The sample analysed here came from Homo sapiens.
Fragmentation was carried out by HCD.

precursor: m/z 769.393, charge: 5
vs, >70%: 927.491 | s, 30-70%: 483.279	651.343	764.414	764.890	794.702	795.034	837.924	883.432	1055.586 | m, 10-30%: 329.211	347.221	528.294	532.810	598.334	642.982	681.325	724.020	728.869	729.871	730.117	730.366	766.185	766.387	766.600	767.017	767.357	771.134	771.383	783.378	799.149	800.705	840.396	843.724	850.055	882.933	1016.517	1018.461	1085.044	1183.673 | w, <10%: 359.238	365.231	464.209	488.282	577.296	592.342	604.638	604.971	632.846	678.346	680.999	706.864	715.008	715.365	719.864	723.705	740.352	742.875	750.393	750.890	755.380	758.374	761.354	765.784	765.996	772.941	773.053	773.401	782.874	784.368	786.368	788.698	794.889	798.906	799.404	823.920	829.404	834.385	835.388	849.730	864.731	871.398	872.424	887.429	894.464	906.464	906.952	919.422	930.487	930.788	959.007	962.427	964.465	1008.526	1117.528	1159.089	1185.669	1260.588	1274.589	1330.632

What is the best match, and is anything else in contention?
RLVRPEVDVMC[Carbamidomethyl]TAFHDNEETFLKKYLYEIAR
Match confidence: firm

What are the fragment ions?
359.238  y3
483.279  b8 2+
488.282  y4
528.294  y8 2+
532.810  b9 2+
592.342  y9 2+
598.334  b10 2+
604.638  b15 3+
642.982  b16 3+
651.343  y5
678.346  b11 2+
680.999  b17 3+
719.864  b12-H2O 2+
723.705  y17 3+
724.020  b18 3+
728.869  b12 2+
755.380  b13-H2O 2+
765.784  prec-H2O 5+
765.996  prec-NH3 5+
767.017  b19 3+
767.357  b19 3+ isotope
772.941  y12 2+
800.705  b20 3+
829.404  b14-NH3 2+
837.924  b14 2+
849.730  b21 3+
883.432  y21 3+
887.429  b22 3+
906.464  b15 2+
927.491  y7
959.007  y15 2+
1016.517  y16 2+
1055.586  y8
1085.044  y17 2+
1183.673  y9
1330.632  b22 2+

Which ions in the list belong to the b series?
b8, b9, b10, b11, b12, b14, b15, b16, b17, b18, b19, b20, b21 and b22.